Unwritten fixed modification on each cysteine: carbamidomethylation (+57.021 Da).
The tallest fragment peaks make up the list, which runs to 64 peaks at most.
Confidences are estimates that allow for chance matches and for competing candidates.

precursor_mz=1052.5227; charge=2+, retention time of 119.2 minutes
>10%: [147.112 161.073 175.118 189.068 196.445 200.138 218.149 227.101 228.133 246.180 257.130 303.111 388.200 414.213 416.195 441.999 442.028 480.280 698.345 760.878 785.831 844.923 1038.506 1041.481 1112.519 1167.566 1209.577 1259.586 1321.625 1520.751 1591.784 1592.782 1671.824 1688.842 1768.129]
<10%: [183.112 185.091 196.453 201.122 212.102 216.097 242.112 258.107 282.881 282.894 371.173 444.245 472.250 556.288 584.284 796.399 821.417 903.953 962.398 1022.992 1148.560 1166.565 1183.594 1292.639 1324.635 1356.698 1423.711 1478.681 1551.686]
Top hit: GMNLPAPSGIQTNDLDAYVK
Posterior probability: 99%
Mods: none; Theoretical neutral mass: 2103.0307 Da; Intensity explained: 62%; Bonds covered: 11 of 19; Protein: Coiled-coil and C2 domain-containing protein 1B (CC2D1B, A0A671VJC8); Species: Sparus aurata
Identified fragments:
147.11,y1
161.07,a2
185.09,int PS
189.07,b2
200.14,int NL-CO
216.10,int TN
228.13,int NL
242.11,int PSG
246.18,y2
303.11,b3
388.20,a4
416.20,b4
480.28,y4
556.29,a6
584.28,b6
760.88,y14^2
796.40,y15^2
844.92,y16^2
1038.51,y9
1148.56,y10-H2O
1166.57,y10
1423.71,y13
1520.75,y14
1591.78,y15
1592.78,y15 isotope
1671.82,y16-NH3
1688.84,y16
Likely also present: DDGTYYEFGEDIPEAPER, charge 2, m/z 1051.95; its peaks: y1 175.12, y4 472.25, y6 698.35, y10 1112.52, y11 1259.59, y13 1551.69

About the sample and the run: In terms of species, the sample is from Sparus aurata. Conditions of this sample: material: skin mucus; treatment: hypoxia. Proteins were cut into peptides with trypsin. Spectrometer: Q Exactive.